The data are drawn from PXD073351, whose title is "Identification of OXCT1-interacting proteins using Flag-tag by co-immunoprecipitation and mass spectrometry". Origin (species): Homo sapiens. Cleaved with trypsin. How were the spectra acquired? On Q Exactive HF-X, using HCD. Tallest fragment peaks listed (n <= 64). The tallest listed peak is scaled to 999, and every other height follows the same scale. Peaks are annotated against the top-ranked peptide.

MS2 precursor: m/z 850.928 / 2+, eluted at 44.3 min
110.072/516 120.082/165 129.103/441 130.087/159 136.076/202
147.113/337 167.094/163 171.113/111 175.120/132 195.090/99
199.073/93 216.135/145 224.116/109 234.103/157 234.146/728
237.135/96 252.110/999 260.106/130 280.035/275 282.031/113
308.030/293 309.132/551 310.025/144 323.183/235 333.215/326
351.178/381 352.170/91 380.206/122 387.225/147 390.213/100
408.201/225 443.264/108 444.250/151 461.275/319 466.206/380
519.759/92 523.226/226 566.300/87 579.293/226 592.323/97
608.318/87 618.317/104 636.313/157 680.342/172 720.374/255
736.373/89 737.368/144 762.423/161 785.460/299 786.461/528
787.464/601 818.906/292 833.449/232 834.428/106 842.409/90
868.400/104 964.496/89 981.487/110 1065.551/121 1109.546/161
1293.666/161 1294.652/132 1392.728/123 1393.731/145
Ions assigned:
y(1) 147.113
y(2) 234.146
y(3) 333.215
y(4) 461.275
y(7) 720.374
y(9) 964.496
y(10) 1065.551
y(12) 1293.666
y(13) 1392.728
b(3) 309.132
b(4) 408.201
b(5) 523.226
b(6) 636.313
b(7) 737.368
b(8) 868.400
b(9) 981.487
b(10)^2 519.759
b(11) 1109.546
y(1)-H2O 129.103
y(1)-NH3 130.087
y(2)-H2O 216.135
y(4)-H2O 443.264
y(4)-NH3 444.250
a(4) 380.206
a(6) 608.318
precursor-NH3^2 842.409
LG internal 171.113
GH(cam)-CO internal 224.116
GH(cam) internal 252.110
MQ internal 260.106
GH(cam)V internal 351.178
GH(cam)VD internal 466.206
immonium H 110.072
y(13) 13C 1393.731
ID: GGH(cam)VDLTMLGAMQVSK, 40%; else (cam)-GGHVDLTMLGAMQVSK, 30%
Measured neutral mass: 1699.841 Da